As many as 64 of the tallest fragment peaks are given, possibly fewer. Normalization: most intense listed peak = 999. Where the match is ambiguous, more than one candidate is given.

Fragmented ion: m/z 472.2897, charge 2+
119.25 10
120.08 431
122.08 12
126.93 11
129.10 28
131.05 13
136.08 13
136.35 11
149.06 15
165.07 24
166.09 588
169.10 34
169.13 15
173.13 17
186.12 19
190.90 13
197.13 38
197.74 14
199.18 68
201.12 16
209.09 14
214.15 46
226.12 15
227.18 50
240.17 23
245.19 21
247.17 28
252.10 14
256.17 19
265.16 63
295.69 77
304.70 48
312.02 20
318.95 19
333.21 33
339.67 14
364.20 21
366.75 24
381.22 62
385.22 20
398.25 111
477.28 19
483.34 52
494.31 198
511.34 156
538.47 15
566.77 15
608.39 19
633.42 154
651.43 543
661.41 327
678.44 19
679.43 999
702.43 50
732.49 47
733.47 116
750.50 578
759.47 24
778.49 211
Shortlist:
- QIRLPAVF (confidence 99%)
PTMs: none | Theoretical neutral mass: 942.5651 Da | Species: Caenorhabditis elegans | Observed mass: 942.565 Da | Cleavage: one end was not made by the enzyme
Interpreted peaks:
120.08 → imm. F
166.09 → y1
169.10 → int PA
214.15 → a2
247.17 → b4-H2O²⁺
256.17 → b4²⁺
265.16 → y2
295.69 → b5-H2O²⁺
304.70 → b5²⁺
381.22 → b3-NH3
398.25 → b3
483.34 → a4
494.31 → b4-NH3
511.34 → b4
608.39 → b5
651.43 → a6
661.41 → b6-H2O
679.43 → b6
702.43 → y6
750.50 → a7
778.49 → b7

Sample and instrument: The sample material stems from Caenorhabditis elegans. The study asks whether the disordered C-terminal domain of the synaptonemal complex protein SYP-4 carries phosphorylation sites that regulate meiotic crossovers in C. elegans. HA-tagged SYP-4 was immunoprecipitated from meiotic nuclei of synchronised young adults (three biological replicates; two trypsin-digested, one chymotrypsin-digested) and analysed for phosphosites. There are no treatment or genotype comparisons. Recorded for this sample: strain: syp-4::ha(ie29); gfp::cosa-1(meIs8); genotype: HA-tagged SYP-4, GFP-tagged COSA-1; material: meiotic nuclei from germline; time: young adult (48 hours after L1); medium: peptone-enriched nematode growth medium with E. coli OP50; treatment: bait: anti-HA antibody (SYP-4::HA); extract: anti-HA immunoprecipitation, in-gel digestion. Protein digestion was performed with chymotrypsin.